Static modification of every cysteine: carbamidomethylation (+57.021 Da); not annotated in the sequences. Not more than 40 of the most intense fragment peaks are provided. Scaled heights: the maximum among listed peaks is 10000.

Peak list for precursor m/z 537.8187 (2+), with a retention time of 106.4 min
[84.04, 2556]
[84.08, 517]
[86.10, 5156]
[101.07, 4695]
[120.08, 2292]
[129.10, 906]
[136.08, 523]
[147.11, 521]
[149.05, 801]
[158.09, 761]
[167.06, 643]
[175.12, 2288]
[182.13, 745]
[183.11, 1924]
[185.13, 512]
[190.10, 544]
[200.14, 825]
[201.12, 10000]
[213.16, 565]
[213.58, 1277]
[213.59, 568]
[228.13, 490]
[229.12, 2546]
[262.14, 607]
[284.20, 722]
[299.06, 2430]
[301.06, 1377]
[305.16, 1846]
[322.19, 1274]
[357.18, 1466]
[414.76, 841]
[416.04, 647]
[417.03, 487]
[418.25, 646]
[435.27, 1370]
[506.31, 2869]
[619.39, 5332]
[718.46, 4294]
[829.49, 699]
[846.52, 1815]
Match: DLQVLAIFR [99%]
Modified residues: none
Molecular formula: C50H83N13O13
Calculated mass: 1073.6233 Da
Intensity explained: 78%
Cleavages seen: 7 of 8
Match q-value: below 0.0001
Precursor neutral mass: 1073.623 Da
Order taken from the database: D1-L2
Ion assignments:
- 84.04: Q-NH3 immonium
- 86.10: L/I immonium
- 101.07: Q immonium
- 120.08: F immonium
- 158.09: y1-NH3
- 175.12: y1
- 185.13: internal LA
- 200.14: internal QV-CO
- 201.12: a2
- 213.16: internal VL
- 228.13: internal QV
- 229.12: b2
- 284.20: internal VLA
- 305.16: y2-NH3
- 322.19: y2
- 357.18: b3
- 418.25: y3-NH3
- 435.27: y3
- 506.31: y4
- 619.39: y5
- 718.46: y6
- 829.49: y7-NH3
- 846.52: y7

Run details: Taxonomy: Staphylococcus aureus. Conditions of this sample: strain: SA191REV (sequence type 239); material: cells; medium: LB. Protein cleavage by trypsin. The instrument was Q Exactive HF.